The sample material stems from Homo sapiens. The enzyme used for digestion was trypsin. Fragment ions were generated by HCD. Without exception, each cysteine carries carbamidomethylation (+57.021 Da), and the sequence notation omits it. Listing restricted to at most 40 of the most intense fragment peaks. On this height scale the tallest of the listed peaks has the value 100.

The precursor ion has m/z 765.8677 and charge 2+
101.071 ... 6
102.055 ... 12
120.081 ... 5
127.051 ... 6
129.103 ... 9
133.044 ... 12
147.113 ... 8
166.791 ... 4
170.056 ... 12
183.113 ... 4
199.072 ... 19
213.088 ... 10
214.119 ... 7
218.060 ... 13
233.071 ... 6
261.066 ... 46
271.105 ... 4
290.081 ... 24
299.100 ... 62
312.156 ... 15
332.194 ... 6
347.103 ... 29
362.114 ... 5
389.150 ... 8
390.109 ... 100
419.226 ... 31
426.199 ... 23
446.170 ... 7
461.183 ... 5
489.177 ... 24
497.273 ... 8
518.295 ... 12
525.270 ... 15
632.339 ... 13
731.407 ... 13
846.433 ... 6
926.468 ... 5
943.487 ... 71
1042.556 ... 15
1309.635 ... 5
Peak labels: 147.113: y1, 332.194: y3, 419.226: y4, 518.295: y5, 632.339: y6, 731.407: y7, 846.433: y8, 943.487: y9, 1042.556: y10, 261.066: b2, 390.109: b3, 489.177: b4, 129.103: y1-H2O, 926.468: y9-NH3, 233.071: a2, 362.114: a3, 461.183: a4, 213.088: internal-PD, 214.119: internal-VN, 290.081: internal-CE, 312.156: internal-VPD, 389.150: internal-CEV, 426.199: internal-PDVN, 525.270: internal-PDVNV, 101.071: imm. Q, 102.055: imm. E, 133.044: imm. C(cam)
First choice: [+43.0058]-GCEVVPDVNVSGQK (confident, 99%)
Modifications: carbamylation on the N-terminus; Molecular formula: C62H103N19O24S; Theoretical neutral mass: 1529.7144 Da; Taxon: Homo sapiens; Stretches of unproven order: G1-C2, G12-Q13